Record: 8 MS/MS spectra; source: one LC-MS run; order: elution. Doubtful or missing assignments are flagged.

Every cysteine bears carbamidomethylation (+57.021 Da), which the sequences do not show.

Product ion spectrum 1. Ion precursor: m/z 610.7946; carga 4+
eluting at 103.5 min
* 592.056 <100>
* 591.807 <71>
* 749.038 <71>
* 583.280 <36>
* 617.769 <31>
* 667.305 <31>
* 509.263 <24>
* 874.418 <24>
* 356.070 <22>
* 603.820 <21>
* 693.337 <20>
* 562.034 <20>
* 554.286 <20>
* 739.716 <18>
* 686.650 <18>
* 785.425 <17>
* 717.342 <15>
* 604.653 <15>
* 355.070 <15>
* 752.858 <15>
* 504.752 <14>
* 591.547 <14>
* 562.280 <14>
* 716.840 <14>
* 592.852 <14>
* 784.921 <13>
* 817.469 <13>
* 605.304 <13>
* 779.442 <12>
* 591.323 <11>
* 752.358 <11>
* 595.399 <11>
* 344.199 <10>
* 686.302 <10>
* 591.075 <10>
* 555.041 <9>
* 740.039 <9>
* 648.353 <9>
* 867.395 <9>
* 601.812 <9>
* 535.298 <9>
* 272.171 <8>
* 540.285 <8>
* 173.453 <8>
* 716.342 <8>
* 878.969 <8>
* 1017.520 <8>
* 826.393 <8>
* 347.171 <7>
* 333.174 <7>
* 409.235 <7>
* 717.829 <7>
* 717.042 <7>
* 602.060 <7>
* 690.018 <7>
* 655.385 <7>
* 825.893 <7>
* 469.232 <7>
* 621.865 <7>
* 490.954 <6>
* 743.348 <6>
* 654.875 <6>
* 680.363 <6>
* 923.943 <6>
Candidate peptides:
1) FREM[Oxidation]IPFAVVGSDHEYQVN[Deamidated]GK	80%
2) FREM[Oxidation]IPFAVVGSDHEYQ[Deamidated]VNGK	5%
The site of the modification is ambiguous.
Taxon: Mus musculus
Peak labels (first sequence):
* 592.056 <100> = ?
* 591.807 <71> = ?
* 749.038 <71> = ?
* 583.280 <36> = y16^3
* 617.769 <31> = y11^2
* 667.305 <31> = y12^2
* 509.263 <24> = ?
* 874.418 <24> = y16^2
* 356.070 <22> = ?
* 603.820 <21> = b10^2
* 693.337 <20> = b5
* 562.034 <20> = ?
* 554.286 <20> = b9^2
* 739.716 <18> = ?
* 686.650 <18> = ?
* 785.425 <17> = ?
* 717.342 <15> = y13^2 M+1
* 604.653 <15> = ?
* 355.070 <15> = ?
* 752.858 <15> = y14^2 M+1
* 504.752 <14> = b8^2
* 591.547 <14> = ?
* 562.280 <14> = ?
* 716.840 <14> = y13^2
* 592.852 <14> = ?
* 784.921 <13> = ?
* 817.469 <13> = ?
* 605.304 <13> = ?
* 779.442 <12> = ?
* 591.323 <11> = ?
* 752.358 <11> = y14^2
* 595.399 <11> = ?
* 344.199 <10> = ?
* 686.302 <10> = ?
* 591.075 <10> = ?
* 555.041 <9> = ?
* 740.039 <9> = ?
* 648.353 <9> = ?
* 867.395 <9> = ?
* 601.812 <9> = ?
* 535.298 <9> = ?
* 272.171 <8> = ?
* 540.285 <8> = ?
* 173.453 <8> = ?
* 716.342 <8> = ?
* 878.969 <8> = ?
* 1017.520 <8> = ?
* 826.393 <8> = y15^2 M+1
* 347.171 <7> = b5^2
* 333.174 <7> = ?
* 409.235 <7> = ?
* 717.829 <7> = ?
* 717.042 <7> = ?
* 602.060 <7> = ?
* 690.018 <7> = ?
* 655.385 <7> = ?
* 825.893 <7> = y15^2
* 469.232 <7> = b7^2
* 621.865 <7> = ?
* 490.954 <6> = ?
* 743.348 <6> = y14-H2O^2
* 654.875 <6> = ?
* 680.363 <6> = ?
* 923.943 <6> = ?

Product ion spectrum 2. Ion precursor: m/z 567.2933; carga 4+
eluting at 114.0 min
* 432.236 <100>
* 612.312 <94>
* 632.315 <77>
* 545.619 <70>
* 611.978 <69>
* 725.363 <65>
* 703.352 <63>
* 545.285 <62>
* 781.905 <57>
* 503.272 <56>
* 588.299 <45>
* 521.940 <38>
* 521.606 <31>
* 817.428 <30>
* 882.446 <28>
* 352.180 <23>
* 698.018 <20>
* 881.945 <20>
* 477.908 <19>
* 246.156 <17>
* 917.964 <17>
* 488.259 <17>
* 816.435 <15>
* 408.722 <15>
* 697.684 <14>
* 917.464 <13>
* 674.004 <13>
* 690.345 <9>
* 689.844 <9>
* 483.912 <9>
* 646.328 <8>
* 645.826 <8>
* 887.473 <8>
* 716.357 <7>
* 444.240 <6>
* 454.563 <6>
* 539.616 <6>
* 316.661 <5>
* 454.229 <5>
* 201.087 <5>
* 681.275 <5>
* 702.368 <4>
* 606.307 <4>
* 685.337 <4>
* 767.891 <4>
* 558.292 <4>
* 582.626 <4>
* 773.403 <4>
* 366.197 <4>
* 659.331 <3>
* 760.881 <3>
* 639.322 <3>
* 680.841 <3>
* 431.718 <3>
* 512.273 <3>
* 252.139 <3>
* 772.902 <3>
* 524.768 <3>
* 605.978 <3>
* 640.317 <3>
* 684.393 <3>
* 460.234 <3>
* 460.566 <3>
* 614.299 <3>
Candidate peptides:
1) VQRAVCM[Oxidation]LSNTTAIAEAWAR at M+2	90%
Intensity explained: 38%
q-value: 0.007
Peak labels:
* 432.236 <100> = y3
* 612.312 <94> = ?
* 632.315 <77> = y5
* 545.619 <70> = ?
* 611.978 <69> = ?
* 725.363 <65> = ?
* 703.352 <63> = y6
* 545.285 <62> = y10^2
* 781.905 <57> = ?
* 503.272 <56> = y4
* 588.299 <45> = ?
* 521.940 <38> = ?
* 521.606 <31> = ?
* 817.428 <30> = ?
* 882.446 <28> = ?
* 352.180 <23> = y6^2
* 698.018 <20> = ?
* 881.945 <20> = ?
* 477.908 <19> = ?
* 246.156 <17> = y2
* 917.964 <17> = ?
* 488.259 <17> = ?
* 816.435 <15> = y7
* 408.722 <15> = y7^2
* 697.684 <14> = ?
* 917.464 <13> = ?
* 674.004 <13> = ?
* 690.345 <9> = ?
* 689.844 <9> = ?
* 483.912 <9> = ?
* 646.328 <8> = y12^2 M+1
* 645.826 <8> = y12^2
* 887.473 <8> = y8
* 716.357 <7> = ?
* 444.240 <6> = y8^2
* 454.563 <6> = ?
* 539.616 <6> = ?
* 316.661 <5> = y5^2
* 454.229 <5> = ?
* 201.087 <5> = ?
* 681.275 <5> = ?
* 702.368 <4> = y13^2
* 606.307 <4> = ?
* 685.337 <4> = y6-H2O
* 767.891 <4> = ?
* 558.292 <4> = ?
* 582.626 <4> = ?
* 773.403 <4> = ?
* 366.197 <4> = ?
* 659.331 <3> = ?
* 760.881 <3> = ?
* 639.322 <3> = ?
* 680.841 <3> = ?
* 431.718 <3> = ?
* 512.273 <3> = ?
* 252.139 <3> = y4^2
* 772.902 <3> = ?
* 524.768 <3> = ?
* 605.978 <3> = ?
* 640.317 <3> = ?
* 684.393 <3> = ?
* 460.234 <3> = ?
* 460.566 <3> = ?
* 614.299 <3> = y5-H2O

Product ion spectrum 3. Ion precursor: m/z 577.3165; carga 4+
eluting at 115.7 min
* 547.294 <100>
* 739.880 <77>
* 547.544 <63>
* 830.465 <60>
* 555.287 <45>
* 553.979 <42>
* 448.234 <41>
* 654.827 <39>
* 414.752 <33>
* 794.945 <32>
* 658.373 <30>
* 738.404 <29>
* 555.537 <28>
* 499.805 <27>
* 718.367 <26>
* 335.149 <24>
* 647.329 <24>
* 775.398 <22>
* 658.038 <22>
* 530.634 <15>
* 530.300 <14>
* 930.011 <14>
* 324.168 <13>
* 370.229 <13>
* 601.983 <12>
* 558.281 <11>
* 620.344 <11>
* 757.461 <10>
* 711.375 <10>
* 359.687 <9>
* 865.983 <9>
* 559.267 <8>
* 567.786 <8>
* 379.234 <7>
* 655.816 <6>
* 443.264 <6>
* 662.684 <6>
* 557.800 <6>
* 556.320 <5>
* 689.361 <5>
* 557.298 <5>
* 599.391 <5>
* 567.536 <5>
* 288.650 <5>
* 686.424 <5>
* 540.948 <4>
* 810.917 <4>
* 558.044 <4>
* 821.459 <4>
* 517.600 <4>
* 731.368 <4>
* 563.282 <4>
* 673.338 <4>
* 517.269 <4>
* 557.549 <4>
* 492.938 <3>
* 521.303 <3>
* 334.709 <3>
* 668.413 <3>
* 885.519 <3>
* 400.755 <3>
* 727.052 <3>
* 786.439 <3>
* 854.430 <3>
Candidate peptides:
1) KIPIFSAAGLPHNEIAAQICR	99%
Precursor mass error: +0.2 ppm
Intensity explained: 69%
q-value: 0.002
Peak labels:
* 547.294 <100> = ?
* 739.880 <77> = y13^2
* 547.544 <63> = ?
* 830.465 <60> = b16^2
* 555.287 <45> = ?
* 553.979 <42> = b16^3
* 448.234 <41> = y3
* 654.827 <39> = y11^2
* 414.752 <33> = b8^2
* 794.945 <32> = b15^2
* 658.373 <30> = b19^3 M+1
* 738.404 <29> = b14^2
* 555.537 <28> = ?
* 499.805 <27> = b10^2
* 718.367 <26> = y6
* 335.149 <24> = y2
* 647.329 <24> = y5
* 775.398 <22> = y14^2
* 658.038 <22> = b19^3
* 530.634 <15> = b15^3 M+1
* 530.300 <14> = b15^3
* 930.011 <14> = b18^2
* 324.168 <13> = y5^2
* 370.229 <13> = b7-H2O^2
* 601.983 <12> = ?
* 558.281 <11> = y4-H2O
* 620.344 <11> = b18^3
* 757.461 <10> = b7
* 711.375 <10> = y12^2
* 359.687 <9> = y6^2
* 865.983 <9> = b17^2
* 559.267 <8> = y4-NH3
* 567.786 <8> = ?
* 379.234 <7> = b7^2
* 655.816 <6> = ?
* 443.264 <6> = b9^2
* 662.684 <6> = ?
* 557.800 <6> = ?
* 556.320 <5> = ?
* 689.361 <5> = ?
* 557.298 <5> = ?
* 599.391 <5> = b5
* 567.536 <5> = ?
* 288.650 <5> = y4^2
* 686.424 <5> = b6
* 540.948 <4> = y15^3
* 810.917 <4> = y15^2
* 558.044 <4> = ?
* 821.459 <4> = b16-H2O^2
* 517.600 <4> = y14^3 M+1
* 731.368 <4> = y13-NH3^2
* 563.282 <4> = ?
* 673.338 <4> = ?
* 517.269 <4> = y14^3
* 557.549 <4> = ?
* 492.938 <3> = ?
* 521.303 <3> = ?
* 334.709 <3> = b6-H2O^2
* 668.413 <3> = b6-H2O
* 885.519 <3> = b9
* 400.755 <3> = ?
* 727.052 <3> = ?
* 786.439 <3> = b15-NH3^2
* 854.430 <3> = y16^2

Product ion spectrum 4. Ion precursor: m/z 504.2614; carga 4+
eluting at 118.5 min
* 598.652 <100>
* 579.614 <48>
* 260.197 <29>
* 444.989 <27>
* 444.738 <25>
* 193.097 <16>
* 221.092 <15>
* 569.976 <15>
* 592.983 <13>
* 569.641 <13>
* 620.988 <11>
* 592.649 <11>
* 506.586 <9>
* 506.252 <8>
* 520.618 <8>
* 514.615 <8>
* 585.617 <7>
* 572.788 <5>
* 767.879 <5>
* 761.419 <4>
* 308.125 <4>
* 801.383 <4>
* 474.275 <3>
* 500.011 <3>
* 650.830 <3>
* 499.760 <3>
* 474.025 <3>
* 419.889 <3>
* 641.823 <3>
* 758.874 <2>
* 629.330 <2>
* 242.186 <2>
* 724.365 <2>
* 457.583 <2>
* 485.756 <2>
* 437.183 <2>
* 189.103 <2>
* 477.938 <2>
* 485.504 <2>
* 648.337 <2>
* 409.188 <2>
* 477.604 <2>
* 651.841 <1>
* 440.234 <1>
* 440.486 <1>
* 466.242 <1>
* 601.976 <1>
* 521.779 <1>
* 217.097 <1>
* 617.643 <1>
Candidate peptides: no reliable match

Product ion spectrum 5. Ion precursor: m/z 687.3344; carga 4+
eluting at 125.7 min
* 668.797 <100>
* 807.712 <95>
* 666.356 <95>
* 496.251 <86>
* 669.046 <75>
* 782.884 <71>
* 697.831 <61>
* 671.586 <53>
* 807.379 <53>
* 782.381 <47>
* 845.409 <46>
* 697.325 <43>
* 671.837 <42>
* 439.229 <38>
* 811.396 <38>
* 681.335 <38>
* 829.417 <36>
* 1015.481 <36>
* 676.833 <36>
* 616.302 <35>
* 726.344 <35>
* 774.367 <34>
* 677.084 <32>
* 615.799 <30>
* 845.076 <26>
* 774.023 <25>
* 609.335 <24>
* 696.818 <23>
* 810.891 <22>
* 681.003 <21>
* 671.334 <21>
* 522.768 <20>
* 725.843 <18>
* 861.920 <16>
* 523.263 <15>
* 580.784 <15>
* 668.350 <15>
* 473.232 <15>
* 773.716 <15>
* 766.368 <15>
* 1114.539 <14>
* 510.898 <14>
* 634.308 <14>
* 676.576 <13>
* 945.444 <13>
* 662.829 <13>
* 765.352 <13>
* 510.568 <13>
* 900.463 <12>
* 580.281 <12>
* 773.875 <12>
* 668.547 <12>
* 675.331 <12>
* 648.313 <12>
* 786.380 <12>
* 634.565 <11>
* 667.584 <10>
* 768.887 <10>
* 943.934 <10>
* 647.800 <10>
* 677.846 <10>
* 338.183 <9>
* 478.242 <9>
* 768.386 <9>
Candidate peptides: no reliable match

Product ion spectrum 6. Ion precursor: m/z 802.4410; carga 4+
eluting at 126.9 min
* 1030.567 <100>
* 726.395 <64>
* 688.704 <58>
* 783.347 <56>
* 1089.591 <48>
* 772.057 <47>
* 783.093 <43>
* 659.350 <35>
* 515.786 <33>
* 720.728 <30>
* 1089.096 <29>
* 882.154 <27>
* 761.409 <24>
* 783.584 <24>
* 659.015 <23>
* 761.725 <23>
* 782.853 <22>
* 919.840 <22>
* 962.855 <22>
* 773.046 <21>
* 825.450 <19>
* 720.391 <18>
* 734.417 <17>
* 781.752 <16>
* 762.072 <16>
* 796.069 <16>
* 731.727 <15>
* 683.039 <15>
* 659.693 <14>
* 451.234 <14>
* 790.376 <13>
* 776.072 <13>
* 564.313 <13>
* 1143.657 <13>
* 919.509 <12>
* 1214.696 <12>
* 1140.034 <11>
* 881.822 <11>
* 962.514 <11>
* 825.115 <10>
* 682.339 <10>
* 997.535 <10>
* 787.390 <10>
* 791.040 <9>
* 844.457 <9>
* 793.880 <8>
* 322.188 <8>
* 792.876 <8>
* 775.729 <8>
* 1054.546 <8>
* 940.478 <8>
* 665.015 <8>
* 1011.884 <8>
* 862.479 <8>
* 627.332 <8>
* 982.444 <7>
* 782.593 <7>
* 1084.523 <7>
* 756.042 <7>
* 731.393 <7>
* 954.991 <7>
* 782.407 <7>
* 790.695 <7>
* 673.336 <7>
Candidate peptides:
1) IRQTVNRGPGLGS[Formyl]TQGQTIALPAQGLIEFR	10%
2) IRQTVNRGPGLGSTQGQT[Formyl]IALPAQGLIEFR	5%
3) IRQTVNRGPGLGST[Formyl]QGQTIALPAQGLIEFR	5%
4) IRQT[Formyl]VNRGPGLGSTQGQTIALPAQGLIEFR	5%
The site of the modification is ambiguous.
Peak labels (first sequence):
* 1030.567 <100> = y9
* 726.395 <64> = b21^3
* 688.704 <58> = b20^3
* 783.347 <56> = ?
* 1089.591 <48> = b21^2 M+1
* 772.057 <47> = ?
* 783.093 <43> = ?
* 659.350 <35> = ?
* 515.786 <33> = y9^2
* 720.728 <30> = ?
* 1089.096 <29> = b21^2
* 882.154 <27> = b26^3 M+1
* 761.409 <24> = ?
* 783.584 <24> = ?
* 659.015 <23> = ?
* 761.725 <23> = ?
* 782.853 <22> = ?
* 919.840 <22> = b27^3 M+1
* 962.855 <22> = b28^3 M+1
* 773.046 <21> = ?
* 825.450 <19> = b24^3 M+1
* 720.391 <18> = ?
* 734.417 <17> = y6
* 781.752 <16> = ?
* 762.072 <16> = ?
* 796.069 <16> = ?
* 731.727 <15> = ?
* 683.039 <15> = ?
* 659.693 <14> = ?
* 451.234 <14> = y3
* 790.376 <13> = ?
* 776.072 <13> = ?
* 564.313 <13> = y4
* 1143.657 <13> = y10
* 919.509 <12> = b27^3
* 1214.696 <12> = y11
* 1140.034 <11> = ?
* 881.822 <11> = b26^3
* 962.514 <11> = b28^3
* 825.115 <10> = b24^3
* 682.339 <10> = ?
* 997.535 <10> = ?
* 787.390 <10> = ?
* 791.040 <9> = ?
* 844.457 <9> = y7-H2O
* 793.880 <8> = ?
* 322.188 <8> = y2
* 792.876 <8> = ?
* 775.729 <8> = ?
* 1054.546 <8> = ?
* 940.478 <8> = b18^2
* 665.015 <8> = b19^3
* 1011.884 <8> = ?
* 862.479 <8> = y7
* 627.332 <8> = b18^3
* 982.444 <7> = ?
* 782.593 <7> = ?
* 1084.523 <7> = ?
* 756.042 <7> = ?
* 731.393 <7> = ?
* 954.991 <7> = ?
* 782.407 <7> = ?
* 790.695 <7> = ?
* 673.336 <7> = ?

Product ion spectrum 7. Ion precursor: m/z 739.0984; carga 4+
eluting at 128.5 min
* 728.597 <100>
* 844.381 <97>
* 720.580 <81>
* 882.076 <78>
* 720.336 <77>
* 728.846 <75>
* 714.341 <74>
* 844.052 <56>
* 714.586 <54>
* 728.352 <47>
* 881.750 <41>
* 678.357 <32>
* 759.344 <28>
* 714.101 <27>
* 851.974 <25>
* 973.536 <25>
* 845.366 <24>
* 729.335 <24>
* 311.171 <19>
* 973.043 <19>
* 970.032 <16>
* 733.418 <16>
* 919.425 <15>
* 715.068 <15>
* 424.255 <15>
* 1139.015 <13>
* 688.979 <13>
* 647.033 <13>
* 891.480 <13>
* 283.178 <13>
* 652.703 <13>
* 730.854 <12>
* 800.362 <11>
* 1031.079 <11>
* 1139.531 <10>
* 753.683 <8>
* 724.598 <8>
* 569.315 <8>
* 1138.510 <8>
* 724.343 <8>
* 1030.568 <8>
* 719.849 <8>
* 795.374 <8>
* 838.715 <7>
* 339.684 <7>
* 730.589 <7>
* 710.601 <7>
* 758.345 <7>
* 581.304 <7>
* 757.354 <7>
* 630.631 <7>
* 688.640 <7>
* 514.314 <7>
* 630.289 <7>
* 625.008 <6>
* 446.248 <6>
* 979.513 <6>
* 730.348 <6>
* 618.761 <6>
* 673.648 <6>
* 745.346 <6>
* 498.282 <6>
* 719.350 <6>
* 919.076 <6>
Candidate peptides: unknown

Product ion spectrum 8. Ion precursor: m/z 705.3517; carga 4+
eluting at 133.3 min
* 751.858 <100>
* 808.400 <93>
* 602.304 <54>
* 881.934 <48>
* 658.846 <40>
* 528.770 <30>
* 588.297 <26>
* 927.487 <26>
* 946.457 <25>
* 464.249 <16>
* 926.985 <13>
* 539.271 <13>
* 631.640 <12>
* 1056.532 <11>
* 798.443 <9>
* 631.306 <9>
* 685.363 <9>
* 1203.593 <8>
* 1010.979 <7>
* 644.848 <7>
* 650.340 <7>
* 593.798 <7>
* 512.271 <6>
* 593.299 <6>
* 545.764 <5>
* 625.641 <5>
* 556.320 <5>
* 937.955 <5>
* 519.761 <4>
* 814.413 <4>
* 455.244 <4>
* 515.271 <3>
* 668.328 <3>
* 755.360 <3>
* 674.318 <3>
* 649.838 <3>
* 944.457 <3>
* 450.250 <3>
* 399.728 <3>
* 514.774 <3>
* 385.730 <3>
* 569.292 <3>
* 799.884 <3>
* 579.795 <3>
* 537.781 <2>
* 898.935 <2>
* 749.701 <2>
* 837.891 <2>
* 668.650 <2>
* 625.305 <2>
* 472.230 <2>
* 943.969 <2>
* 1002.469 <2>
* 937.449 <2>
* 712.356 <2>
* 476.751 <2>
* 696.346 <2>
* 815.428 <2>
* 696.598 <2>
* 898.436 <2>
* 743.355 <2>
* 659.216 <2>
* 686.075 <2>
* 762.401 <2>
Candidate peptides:
1) TNRLAELEEFIN[Ammonia-loss]GPNNAHIQQVGDR	20%
2) TNRLAELEEFINGPN[Ammonia-loss]NAHIQQVGDR	20%
The site of the modification is ambiguous.
Peak labels (first sequence):
* 751.858 <100> = y14^2
* 808.400 <93> = y15^2
* 602.304 <54> = b10^2
* 881.934 <48> = y16^2
* 658.846 <40> = b11^2
* 528.770 <30> = b9^2
* 588.297 <26> = y16^3
* 927.487 <26> = b8
* 946.457 <25> = y17^2
* 464.249 <16> = b8^2
* 926.985 <13> = ?
* 539.271 <13> = y15^3
* 631.640 <12> = y17^3 M+1
* 1056.532 <11> = b9
* 798.443 <9> = b7
* 631.306 <9> = y17^3
* 685.363 <9> = b6
* 1203.593 <8> = b10
* 1010.979 <7> = y18^2
* 644.848 <7> = ?
* 650.340 <7> = ?
* 593.798 <7> = b10-H2O^2 M+1
* 512.271 <6> = y9^2
* 593.299 <6> = b10-H2O^2
* 545.764 <5> = ?
* 625.641 <5> = ?
* 556.320 <5> = b5
* 937.955 <5> = ?
* 519.761 <4> = b9-H2O^2
* 814.413 <4> = ?
* 455.244 <4> = b8-H2O^2
* 515.271 <3> = ?
* 668.328 <3> = ?
* 755.360 <3> = ?
* 674.318 <3> = y18^3
* 649.838 <3> = b11-H2O^2
* 944.457 <3> = ?
* 450.250 <3> = int AHIQ
* 399.728 <3> = b7^2
* 514.774 <3> = ?
* 385.730 <3> = ?
* 569.292 <3> = y10^2
* 799.884 <3> = y15-NH3^2
* 579.795 <3> = ?
* 537.781 <2> = ?
* 898.935 <2> = b16^2 M+1
* 749.701 <2> = ?
* 837.891 <2> = ?
* 668.650 <2> = b18^3
* 625.305 <2> = ?
* 472.230 <2> = ?
* 943.969 <2> = ?
* 1002.469 <2> = ?
* 937.449 <2> = y17-H2O^2
* 712.356 <2> = ?
* 476.751 <2> = y8^2
* 696.346 <2> = ?
* 815.428 <2> = ?
* 696.598 <2> = ?
* 898.436 <2> = b16^2
* 743.355 <2> = ?
* 659.216 <2> = ?
* 686.075 <2> = ?
* 762.401 <2> = ?

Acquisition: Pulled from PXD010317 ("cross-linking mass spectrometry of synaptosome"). Sampled organism(s): Mus musculus. Synaptosomes/microsomes isolated by sucrose-gradient centrifugation, cross-linked with 1 mM DSSO, reduced, alkylated, Lys-C/trypsin digested, SCX fractionated; C18 reversed-phase LC on Orbitrap with CID-MS2-MS3-ETD-MS2 acquisition. Recorded for this sample: run type: fraction series; strain: C57BL/6; material: hippocampus; extract: synaptosome fraction; treatment: DSSO cross-linking; fraction: SCX fraction 19. Peptides were generated by digestion with trypsin. Instrument: LTQ Orbitrap Elite; fragmentation: CID.